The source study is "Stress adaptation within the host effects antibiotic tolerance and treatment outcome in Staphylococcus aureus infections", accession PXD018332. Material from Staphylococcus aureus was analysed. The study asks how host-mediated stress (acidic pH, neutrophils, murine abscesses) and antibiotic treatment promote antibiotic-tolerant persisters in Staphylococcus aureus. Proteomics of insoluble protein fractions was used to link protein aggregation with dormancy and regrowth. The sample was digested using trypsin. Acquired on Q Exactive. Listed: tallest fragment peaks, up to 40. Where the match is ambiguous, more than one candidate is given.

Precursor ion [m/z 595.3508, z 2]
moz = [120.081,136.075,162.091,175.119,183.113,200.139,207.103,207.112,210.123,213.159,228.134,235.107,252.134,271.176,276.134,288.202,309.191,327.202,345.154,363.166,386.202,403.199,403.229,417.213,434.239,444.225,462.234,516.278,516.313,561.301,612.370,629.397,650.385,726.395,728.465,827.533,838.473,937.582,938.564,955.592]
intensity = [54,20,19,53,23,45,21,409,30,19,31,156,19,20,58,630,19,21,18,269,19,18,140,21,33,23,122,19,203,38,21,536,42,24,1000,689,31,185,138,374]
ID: SFQVVLIDLR
Confidence: 99%
Mods: none
Molecular formula: C55H92N14O15
Cleavages seen: 8 of 9
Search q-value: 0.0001
Identified fragments: y6 at 728.465; y7 at 827.533; y2 at 288.202; y5 at 629.397; a2 at 207.112; y8 at 955.592; b3 at 363.166; y4 at 516.313; y8-H2O at 937.582; b2 at 235.107; y3 at 403.229; y8-NH3 at 938.564; b4 at 462.234; int. FQ at 276.134; immonium F at 120.081; y1 at 175.119; int. QV-CO at 200.139; b5 at 561.301; a4 at 434.239; int. QV at 228.134; b4-H2O at 444.225; int. QVV at 327.202; y5-NH3 at 612.370; y2-NH3 at 271.176; y3-NH3 at 386.202; int. VL at 213.159; b3-H2O at 345.154